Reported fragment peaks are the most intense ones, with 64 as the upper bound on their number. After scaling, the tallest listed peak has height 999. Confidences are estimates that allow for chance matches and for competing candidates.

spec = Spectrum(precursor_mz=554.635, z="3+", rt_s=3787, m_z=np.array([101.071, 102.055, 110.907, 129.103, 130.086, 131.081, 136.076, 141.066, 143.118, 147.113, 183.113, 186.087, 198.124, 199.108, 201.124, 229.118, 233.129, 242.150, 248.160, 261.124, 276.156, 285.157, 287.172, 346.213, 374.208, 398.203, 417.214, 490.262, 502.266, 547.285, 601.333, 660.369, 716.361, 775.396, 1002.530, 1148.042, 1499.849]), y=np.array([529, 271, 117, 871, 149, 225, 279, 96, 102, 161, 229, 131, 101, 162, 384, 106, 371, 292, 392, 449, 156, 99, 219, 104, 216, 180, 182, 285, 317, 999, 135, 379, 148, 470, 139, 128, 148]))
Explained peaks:
  147.113 y(1)+ +K
  248.160 y(2)+ +T
  490.262 y(5)+ +GGQ
  775.396 y(8)+ +DIG
  287.172 b(2)+ +(+57.02)-TK
  547.285 b(4)+ +PY
  660.369 b(5)+ +I
  1002.530 b(8)+ +QVD
  129.103 y(1)-H2O+
  130.086 y(1)-NH3+
  131.081 a(1)+
  285.157 internal-IGGG
  374.208 internal-PYI
  502.266 internal-PYIQ
  601.333 internal-PYIQV
  716.361 internal-PYIQVD
  101.071 immonium Q
  136.076 immonium Y
Likeliest peptide: (+57.02)-TKPYIQVDIGGGQTK, 75% / something unlisted, 25%

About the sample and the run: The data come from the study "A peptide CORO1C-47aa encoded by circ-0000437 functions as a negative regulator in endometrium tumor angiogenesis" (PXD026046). The sample analysed here came from Homo sapiens. Experimental condition: strain: Ishikawa; material: cells; treatment: anti-HA immunoprecipitation. Digestion: trypsin. Mass spectrometer: LTQ Orbitrap Elite. Fragmentation method: HCD.